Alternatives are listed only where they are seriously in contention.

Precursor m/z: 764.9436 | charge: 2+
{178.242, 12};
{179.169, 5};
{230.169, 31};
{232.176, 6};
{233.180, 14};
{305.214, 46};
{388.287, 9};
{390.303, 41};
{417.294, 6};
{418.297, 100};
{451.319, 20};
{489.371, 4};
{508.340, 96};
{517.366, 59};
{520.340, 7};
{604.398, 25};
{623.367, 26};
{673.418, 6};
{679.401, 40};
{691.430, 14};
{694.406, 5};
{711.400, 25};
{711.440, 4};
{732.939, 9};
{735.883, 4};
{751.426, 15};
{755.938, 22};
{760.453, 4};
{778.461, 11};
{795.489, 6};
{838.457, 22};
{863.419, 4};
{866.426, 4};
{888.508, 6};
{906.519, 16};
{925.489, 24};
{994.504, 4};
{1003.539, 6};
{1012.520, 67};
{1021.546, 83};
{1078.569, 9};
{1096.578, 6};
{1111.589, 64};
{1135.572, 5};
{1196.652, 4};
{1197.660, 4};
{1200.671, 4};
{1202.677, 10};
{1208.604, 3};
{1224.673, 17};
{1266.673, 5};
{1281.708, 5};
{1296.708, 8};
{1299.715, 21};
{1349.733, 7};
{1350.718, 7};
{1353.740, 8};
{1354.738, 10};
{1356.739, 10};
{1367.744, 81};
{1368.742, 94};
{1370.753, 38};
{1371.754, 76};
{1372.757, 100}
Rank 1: (tmtpro)-IVSSSQDGK(tmtpro)
Chance of being right: 99%
Error: -1.8 ppm | Explained intensity: 52% | From protein: Guanine nucleotide-binding protein subunit beta-5 (GNB5, O14775) | Precursor neutral mass: 1527.873 Da | Residues the ladder does not order: none
Fragment matches: 305.21 whole tag, 390.30 a1, 418.30 b1, 451.32 y1, 489.37 a2, 508.34 y2, 517.37 b2, 604.40 b3, 623.37 y3, 673.42 b4-H2O, 691.43 b4, 751.43 y4, 755.94 parent-H2O^2, 760.45 b5-H2O, 778.46 b5, 838.46 y5, 888.51 b6-H2O, 906.52 b6, 925.49 y6, 994.50 y7-H2O, 1003.54 b7-H2O, 1012.52 y7, 1021.55 b7, 1078.57 b8, 1111.59 y8

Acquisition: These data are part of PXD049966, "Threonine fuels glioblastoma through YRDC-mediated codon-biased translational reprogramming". In terms of species, the sample is from Homo sapiens. Sample conditions: strain: GSC456; material: glioblastoma stem cells; health: glioblastoma; fraction: 04. The protein sample was treated with trypsin for digestion. Instrument and fragmentation method: Orbitrap Fusion Lumos, HCD.